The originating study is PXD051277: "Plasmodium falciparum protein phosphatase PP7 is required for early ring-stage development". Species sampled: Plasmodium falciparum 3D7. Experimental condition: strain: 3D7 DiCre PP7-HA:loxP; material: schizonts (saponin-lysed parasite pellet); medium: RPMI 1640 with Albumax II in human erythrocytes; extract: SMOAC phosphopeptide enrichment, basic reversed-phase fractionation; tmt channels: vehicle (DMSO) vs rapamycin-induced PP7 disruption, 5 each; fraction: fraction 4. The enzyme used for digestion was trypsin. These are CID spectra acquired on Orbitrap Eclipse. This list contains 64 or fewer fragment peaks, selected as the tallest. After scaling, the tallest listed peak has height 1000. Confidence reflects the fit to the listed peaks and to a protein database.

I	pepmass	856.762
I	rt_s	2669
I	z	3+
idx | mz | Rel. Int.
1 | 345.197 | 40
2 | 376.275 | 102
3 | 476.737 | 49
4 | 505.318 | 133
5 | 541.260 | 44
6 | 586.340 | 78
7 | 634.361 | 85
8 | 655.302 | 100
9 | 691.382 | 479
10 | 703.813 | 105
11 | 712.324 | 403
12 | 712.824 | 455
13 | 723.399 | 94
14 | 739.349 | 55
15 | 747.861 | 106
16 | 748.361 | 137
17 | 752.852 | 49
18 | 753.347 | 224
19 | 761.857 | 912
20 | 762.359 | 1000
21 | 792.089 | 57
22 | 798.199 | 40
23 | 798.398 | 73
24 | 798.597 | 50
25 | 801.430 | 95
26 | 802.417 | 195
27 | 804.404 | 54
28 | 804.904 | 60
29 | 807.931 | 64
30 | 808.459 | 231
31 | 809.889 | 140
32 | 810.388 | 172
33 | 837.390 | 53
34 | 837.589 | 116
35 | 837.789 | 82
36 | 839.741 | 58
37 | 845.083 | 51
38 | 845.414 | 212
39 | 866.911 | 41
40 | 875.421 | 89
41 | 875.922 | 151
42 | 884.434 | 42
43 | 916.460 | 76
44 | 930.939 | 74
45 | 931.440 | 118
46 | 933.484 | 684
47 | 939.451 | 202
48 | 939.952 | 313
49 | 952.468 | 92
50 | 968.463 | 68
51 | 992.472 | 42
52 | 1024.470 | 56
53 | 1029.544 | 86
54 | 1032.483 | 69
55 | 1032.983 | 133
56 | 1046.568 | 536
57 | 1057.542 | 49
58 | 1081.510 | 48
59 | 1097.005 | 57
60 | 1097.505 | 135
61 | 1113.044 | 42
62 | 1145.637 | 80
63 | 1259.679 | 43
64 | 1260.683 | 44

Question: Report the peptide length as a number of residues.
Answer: The peptide has 18 residues.

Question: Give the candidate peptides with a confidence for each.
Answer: [TMT6plex]-DIQHNDENNNVINQGEEK[TMT6plex]
Match confidence: 99%

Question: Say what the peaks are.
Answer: b1 at 345.197, y1 at 376.275, b6^2+ at 476.737, y2 at 505.318, b7^2+ at 541.260, b3 at 586.340, y3 at 634.361, b9^2+ at 655.302, y4 at 691.382, b10-NH3^2+ at 703.813, b10^2+ at 712.324, b10^2+ 13C at 712.824, b4 at 723.399, b11-H2O^2+ at 752.852, b11-NH3^2+ at 753.347, b11^2+ at 761.857, b11^2+ 13C at 762.359, y5-H2O at 801.430, y5-NH3 at 802.417, b12-NH3^2+ at 809.889, b12-NH3^2+ 13C at 810.388, b13-NH3^2+ at 866.911, b13^2+ at 875.421, b13^2+ 13C at 875.922, y6-NH3 at 916.460, b14-NH3^2+ at 930.939, b14-NH3^2+ 13C at 931.440, y6 at 933.484, b14^2+ at 939.451, b14^2+ 13C at 939.952, b6 at 952.468, y7-NH3 at 1029.544, b16^2+ at 1032.483, b16^2+ 13C at 1032.983, y7 at 1046.568, b7 at 1081.510, b17^2+ at 1097.005, b17^2+ 13C at 1097.505, y8 at 1145.637, y9 at 1259.679, y9 13C at 1260.683

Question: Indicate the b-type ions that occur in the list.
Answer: b1, b3, b4, b6, b7, b9, b10, b11, b13, b14, b16 and b17.